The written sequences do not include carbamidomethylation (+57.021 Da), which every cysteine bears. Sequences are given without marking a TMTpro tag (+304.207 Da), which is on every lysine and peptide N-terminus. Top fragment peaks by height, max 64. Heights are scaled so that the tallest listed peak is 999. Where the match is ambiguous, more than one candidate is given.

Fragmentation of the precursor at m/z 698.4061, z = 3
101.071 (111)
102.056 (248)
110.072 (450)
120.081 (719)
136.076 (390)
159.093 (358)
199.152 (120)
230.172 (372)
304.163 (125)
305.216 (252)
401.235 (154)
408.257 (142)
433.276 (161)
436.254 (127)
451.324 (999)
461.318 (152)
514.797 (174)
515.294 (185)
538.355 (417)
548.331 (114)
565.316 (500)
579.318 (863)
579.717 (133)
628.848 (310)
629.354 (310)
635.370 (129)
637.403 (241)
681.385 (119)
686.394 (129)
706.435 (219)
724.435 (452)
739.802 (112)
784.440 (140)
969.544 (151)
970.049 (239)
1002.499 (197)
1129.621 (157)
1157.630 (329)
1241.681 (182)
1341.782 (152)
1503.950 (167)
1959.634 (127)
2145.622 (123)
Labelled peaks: 451.32 -> y1, 637.40 -> y2, 724.44 -> y3, 461.32 -> b1, 401.24 -> b4²⁺, 514.80 -> b6²⁺, 1157.63 -> b7, 579.32 -> b7²⁺, 628.85 -> b8²⁺, 102.06 -> Imm-E, 159.09 -> Imm-W, 305.22 -> cleaved tag, 515.29 -> b6²⁺ 13C, 629.35 -> b8²⁺ 13C
Sequence: RPNEINEVLSWK (99%)
Molecular formula: C82[13C]14H155N21[15N]4O26; Calculated mass: 2092.1926 Da; Mass error: +1.8 ppm; Intensity explained: 45%; Bonds covered: 8 of 11; Protein: MSL complex subunit 3 (Msl3, Q9WVG9); Residues: 425-436; Species: Mus musculus; Measured neutral mass: 2092.196 Da

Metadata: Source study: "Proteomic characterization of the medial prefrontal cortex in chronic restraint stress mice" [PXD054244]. Species sampled: Mus musculus. Sample details: material: medial prefrontal cortex. Enzymatic digestion was performed using trypsin. The instrument was Orbitrap Fusion Lumos.